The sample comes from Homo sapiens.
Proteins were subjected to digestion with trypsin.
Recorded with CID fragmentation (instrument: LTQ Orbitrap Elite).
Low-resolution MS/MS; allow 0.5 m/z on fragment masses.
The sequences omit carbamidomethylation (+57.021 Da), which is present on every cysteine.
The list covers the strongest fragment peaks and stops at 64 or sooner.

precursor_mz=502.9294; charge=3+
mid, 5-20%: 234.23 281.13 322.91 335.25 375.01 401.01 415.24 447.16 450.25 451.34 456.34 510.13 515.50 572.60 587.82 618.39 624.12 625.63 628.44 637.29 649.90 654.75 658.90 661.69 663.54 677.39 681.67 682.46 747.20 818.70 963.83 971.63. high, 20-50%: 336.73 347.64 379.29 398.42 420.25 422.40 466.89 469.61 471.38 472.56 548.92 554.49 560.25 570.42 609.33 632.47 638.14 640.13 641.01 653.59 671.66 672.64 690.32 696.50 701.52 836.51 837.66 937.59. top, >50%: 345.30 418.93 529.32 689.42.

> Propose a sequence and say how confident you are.
SGVKVVTFCGHTSK
Chance of being right: 0.99

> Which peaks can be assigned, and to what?
y2 = 234.23 | y3 = 335.25 | y6(2+) = 345.30 | b8-H2O(2+) = 401.01 | y7(2+) = 418.93 | y8(2+) = 469.61 | b5 = 471.38 | y5 = 529.32 | b6 = 570.42 | y11(2+) = 632.47 | b7 = 671.66 | y6 = 689.42 | y6+i = 690.32 | b8 = 818.70 | y7 = 836.51 | y7+i = 837.66 | y8 = 937.59

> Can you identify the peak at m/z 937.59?
m/z 937.59 represents y8, namely the last 8 residues (TFCGHTSK), charge 1+.

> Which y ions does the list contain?
y2, y3, y5, y6, y7, y8 and y11.